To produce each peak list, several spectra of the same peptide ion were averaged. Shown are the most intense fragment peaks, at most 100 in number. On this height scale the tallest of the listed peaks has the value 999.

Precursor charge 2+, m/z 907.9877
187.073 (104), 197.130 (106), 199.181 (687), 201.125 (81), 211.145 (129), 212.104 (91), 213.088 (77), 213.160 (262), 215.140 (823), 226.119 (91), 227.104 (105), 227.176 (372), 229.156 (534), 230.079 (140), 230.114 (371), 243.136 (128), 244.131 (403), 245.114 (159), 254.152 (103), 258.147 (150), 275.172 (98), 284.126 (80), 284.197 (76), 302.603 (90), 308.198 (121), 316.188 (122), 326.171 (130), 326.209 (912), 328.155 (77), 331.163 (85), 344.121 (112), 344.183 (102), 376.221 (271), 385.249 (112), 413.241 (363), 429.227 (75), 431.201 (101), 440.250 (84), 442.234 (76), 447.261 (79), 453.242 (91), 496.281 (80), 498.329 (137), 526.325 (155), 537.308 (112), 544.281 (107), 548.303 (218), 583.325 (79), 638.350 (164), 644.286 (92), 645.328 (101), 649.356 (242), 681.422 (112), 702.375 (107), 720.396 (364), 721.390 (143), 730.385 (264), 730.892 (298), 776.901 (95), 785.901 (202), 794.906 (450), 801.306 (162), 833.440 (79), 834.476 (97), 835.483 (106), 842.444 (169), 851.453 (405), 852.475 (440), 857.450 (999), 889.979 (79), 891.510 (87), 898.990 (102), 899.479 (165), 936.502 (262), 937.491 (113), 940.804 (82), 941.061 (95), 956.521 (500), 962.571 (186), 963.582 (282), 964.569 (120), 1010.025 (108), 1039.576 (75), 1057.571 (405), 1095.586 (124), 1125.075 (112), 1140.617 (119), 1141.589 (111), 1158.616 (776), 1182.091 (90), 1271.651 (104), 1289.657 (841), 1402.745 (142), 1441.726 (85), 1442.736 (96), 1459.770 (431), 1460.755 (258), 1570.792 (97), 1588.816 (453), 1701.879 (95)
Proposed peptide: IIEGLMTTVHATTATQK
Confidence in the match: near certain, 99%
Chemical formula: C78H135N21O26S
Theoretical neutral mass: 1813.9608 Da
Share of listed intensity explained: 63%
Bond coverage: 15 of 16
Annotation: 187.073 internal EG | 199.181 a2 | 201.125 internal TV | 212.104 internal TQ-18 | 215.140 internal IE-28 | 227.176 b2 | 230.114 internal TQ | 243.136 internal IE | 258.147 y2-17 | 275.172 y2 | 376.221 y3 | 385.249 a4 | 413.241 b4 | 429.227 y8^2 | 431.201 internal EGLM | 447.261 y4 | 498.329 a5 | 526.325 b5 | 548.303 y5 | 645.328 y12^2 | 649.356 y6 | 702.375 y7-18 | 720.396 y7 | 721.390 y14-18^2 | 730.385 y14^2 | 730.892 y14^2 M+1 | 785.901 y15-18^2 | 794.906 y15^2 | 842.444 y16-18^2 | 851.453 y16^2 | 857.450 y8 | 898.990 precursor-18^2 | 899.479 precursor-17^2 | 956.521 y9 | 1057.571 y10 | 1095.586 b10 | 1140.617 y11-18 | 1141.589 y11-17 | 1158.616 y11 | 1271.651 y12-18 | 1289.657 y12 | 1402.745 y13 | 1442.736 y14-17 | 1459.770 y14 | 1460.755 y14 M+1 | 1570.792 y15-18 | 1588.816 y15 | 1701.879 y16

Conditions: Organism: Escherichia coli. Fragmentation method: HCD.